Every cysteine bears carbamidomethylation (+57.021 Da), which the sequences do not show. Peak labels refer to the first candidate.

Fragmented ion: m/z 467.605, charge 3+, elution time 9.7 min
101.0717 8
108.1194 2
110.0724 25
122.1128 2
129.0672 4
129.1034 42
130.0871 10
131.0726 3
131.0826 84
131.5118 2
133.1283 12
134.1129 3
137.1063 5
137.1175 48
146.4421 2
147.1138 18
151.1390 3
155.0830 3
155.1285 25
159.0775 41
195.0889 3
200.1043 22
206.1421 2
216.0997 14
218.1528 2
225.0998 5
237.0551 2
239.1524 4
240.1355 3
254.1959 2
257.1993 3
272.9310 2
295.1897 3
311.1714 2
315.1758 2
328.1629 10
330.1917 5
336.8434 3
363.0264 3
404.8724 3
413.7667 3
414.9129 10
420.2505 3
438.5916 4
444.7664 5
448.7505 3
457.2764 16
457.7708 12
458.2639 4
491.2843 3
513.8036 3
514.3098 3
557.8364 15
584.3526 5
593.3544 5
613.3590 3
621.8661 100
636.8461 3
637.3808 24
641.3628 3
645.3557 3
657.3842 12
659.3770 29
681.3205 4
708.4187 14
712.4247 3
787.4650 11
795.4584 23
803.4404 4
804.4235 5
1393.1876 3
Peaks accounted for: 147.1138 = y1 | 218.1528 = y2 | 420.2505 = y4 | 491.2843 = y5 | 659.3770 = y7 | 330.1917 = y7^2 | 787.4650 = y8 | 557.8364 = y11^2 | 593.3544 = y12^2 | 621.8661 = y13^2 | 414.9129 = y13^3 | 657.3842 = y14^2 | 438.5916 = y14^3 | 159.0775 = b2 | 216.0997 = b3 | 129.1034 = y1-H2O | 130.0871 = y1-NH3 | 641.3628 = y7-H2O | 513.8036 = y10-NH3^2 | 584.3526 = y12-H2O^2 | 613.3590 = y13-NH3^2 | 131.0826 = a2 | 129.0672 = int AG | 200.1043 = int AQ | 240.1355 = int PAA | 257.1993 = int KK | 328.1629 = int GAAQ | 101.0717 = Q immonium | 514.3098 = y10-NH3^2+i
First choice: SAGAAQKKPAATTAK (99%)
Mods: none | Elemental formula: C59H105N19O20 | Explained intensity: 61% | Backbone bonds with an ion: 10 of 14 | Taxon: Homo sapiens | Residues the ladder does not order: A5-K7, P9-A10

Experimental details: Species sampled: Homo sapiens. Sample details: extract: whole proteome; method: triplex SILAC (light/medium/heavy), basic reversed-phase fractionation, Q Exactive; silac mix: light DMSO, medium lenalidomide 1 uM, heavy lenalidomide 10 uM; fraction: 19. The proteins were cleaved with trypsin. Fragment ions were generated by HCD.